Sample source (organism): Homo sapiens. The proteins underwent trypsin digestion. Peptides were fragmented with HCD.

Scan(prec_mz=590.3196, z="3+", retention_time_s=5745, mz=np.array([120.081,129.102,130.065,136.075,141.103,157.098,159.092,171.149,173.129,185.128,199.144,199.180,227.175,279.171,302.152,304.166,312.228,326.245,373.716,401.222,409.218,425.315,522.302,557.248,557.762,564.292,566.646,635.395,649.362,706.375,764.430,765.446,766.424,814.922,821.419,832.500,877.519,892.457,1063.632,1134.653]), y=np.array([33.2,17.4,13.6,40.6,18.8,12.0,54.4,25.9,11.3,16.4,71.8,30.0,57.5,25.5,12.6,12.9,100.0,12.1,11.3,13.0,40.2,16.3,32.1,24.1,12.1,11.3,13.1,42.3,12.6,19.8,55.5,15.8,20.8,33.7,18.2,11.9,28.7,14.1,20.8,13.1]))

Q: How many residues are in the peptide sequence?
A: Residues: 15.

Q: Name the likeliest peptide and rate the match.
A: APGFVYAWLELISHR[Label:13C(6)15N(4)]
Certainty: confident

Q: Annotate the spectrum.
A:
120.081 immonium F
136.075 immonium Y
141.103 a2
159.092 immonium W
185.128 y1
199.180 internal LI-CO
227.175 internal LI
302.152 internal PGF
304.166 internal GFV
373.716 y6-H2O++
401.222 internal PGFV
409.218 y3
522.302 y4
564.292 internal PGFVY
566.646 y14+++
635.395 y5
649.362 y10++
706.375 b7
764.430 y6
765.446 y6 isotope
877.519 y7
892.457 b8
1063.632 y8
1134.653 y9